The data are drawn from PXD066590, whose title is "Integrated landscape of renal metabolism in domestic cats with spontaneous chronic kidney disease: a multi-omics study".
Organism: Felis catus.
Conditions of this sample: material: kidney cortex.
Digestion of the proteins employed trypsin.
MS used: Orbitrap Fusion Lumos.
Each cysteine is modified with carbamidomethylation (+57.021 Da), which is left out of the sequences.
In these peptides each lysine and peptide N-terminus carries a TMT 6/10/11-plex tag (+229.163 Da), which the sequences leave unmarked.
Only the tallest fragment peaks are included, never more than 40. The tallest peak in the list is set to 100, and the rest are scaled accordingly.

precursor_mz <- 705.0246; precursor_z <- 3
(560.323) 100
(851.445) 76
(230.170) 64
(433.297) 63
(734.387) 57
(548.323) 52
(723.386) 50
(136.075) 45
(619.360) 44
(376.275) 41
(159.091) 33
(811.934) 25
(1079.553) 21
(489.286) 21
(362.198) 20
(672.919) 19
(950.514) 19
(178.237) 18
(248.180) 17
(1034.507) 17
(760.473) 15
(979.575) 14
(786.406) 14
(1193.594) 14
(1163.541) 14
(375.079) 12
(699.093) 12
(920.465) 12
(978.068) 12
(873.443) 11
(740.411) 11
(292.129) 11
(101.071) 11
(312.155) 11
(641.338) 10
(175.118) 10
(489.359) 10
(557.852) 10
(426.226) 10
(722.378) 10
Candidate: STAAYQVEGGWDADGK
Match confidence: near certain
Explained intensity: 74%
Backbone bonds with an ion: 12 of 15
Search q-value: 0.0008
Source protein: Glucosylceramidase beta 3 (gene/pseudogene) (GBA3, A0ABI7ZG03)
Residues: 12-27
Residues the ladder does not order: S1-A3
Labelled peaks: 376.275 = y1+ +K | 433.297 = y2+ +G | 548.323 = y3+ +D | 619.360 = y4+ +A | 734.387 = y5+ +D | 920.465 = y6+ +W | 1034.507 = y8+ +GG | 1163.541 = y9+ +E | 489.286 = b3+ +STA | 560.323 = b4+ +A | 723.386 = b5+ +Y | 851.445 = b6+ +Q | 950.514 = b7+ +V | 1079.553 = b8+ +E | 1193.594 = b10+ +GG | 292.129 = int(YQ) | 101.071 = immonium Q | 136.075 = immonium Y | 159.091 = immonium W | 230.170 = tag ion